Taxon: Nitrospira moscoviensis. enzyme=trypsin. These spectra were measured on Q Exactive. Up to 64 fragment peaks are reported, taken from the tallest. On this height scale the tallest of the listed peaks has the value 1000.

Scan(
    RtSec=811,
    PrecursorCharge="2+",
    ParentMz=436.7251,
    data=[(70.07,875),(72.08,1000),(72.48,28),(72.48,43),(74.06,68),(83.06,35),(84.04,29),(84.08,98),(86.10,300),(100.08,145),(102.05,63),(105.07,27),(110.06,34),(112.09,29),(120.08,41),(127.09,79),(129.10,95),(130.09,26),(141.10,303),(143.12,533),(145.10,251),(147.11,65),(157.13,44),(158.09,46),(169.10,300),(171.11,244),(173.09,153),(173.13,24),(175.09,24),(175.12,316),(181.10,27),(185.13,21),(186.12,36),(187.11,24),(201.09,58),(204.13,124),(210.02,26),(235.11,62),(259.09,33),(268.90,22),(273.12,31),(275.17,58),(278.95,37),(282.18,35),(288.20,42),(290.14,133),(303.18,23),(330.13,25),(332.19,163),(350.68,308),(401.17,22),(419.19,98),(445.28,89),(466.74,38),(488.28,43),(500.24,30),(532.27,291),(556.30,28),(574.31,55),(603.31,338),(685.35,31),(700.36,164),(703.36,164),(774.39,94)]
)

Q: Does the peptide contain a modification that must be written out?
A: Negative.

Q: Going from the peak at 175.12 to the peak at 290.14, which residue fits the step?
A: Observed difference: 115.02. Matching residue: aspartate (D). Residue mass: 115.03.

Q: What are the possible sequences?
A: {"ATPAIEDR": "confident"}

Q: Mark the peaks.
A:
* 175.12 = y1
* 290.14 = y2
* 419.19 = y3
* 532.27 = y4
* 603.31 = y5
* 700.36 = y6
* 350.68 = y6(2+)
* 173.09 = b2
* 158.09 = y1-NH3
* 273.12 = y2-NH3
* 145.10 = a2
* 141.10 = internal PA-CO
* 157.13 = internal AI-CO
* 169.10 = internal PA
* 185.13 = internal AI
* 282.18 = internal PAI
* 70.07 = imm P
* 74.06 = imm T
* 84.04 = imm E-H2O
* 86.10 = imm L/I
* 102.05 = imm E
* 112.09 = imm R-NH3
Likely co-fragmented peptide: VAEELGAGK, charge 2, m/z 437.24; its peaks: y1 147.11, b2 171.11, y2 204.13, y3 275.17, y4 332.19, y5 445.28, y6 574.31, y7 703.36, y8 774.39